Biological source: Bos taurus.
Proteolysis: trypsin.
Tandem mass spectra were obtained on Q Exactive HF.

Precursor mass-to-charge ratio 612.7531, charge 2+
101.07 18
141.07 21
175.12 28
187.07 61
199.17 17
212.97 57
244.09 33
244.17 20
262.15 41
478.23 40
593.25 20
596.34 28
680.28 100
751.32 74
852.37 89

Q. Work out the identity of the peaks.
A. 175.12 y1 | 187.07 b2 | 244.09 b3 | 262.15 y2 | 478.23 y4 | 593.25 y5 | 680.28 y6 | 751.32 y7 | 852.37 y8

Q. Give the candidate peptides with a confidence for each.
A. ADGETASDSESR
How sure: 0.99
Competing matches: none in contention

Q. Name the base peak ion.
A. m/z 680.28 is assigned as y6, that is, the last 6 residues (SDSESR), charge 1+.

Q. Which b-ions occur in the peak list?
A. b2 and b3.

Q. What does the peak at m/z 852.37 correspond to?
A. The m/z 852.37 peak is y8, meaning the last 8 residues (TASDSESR), charge 1+.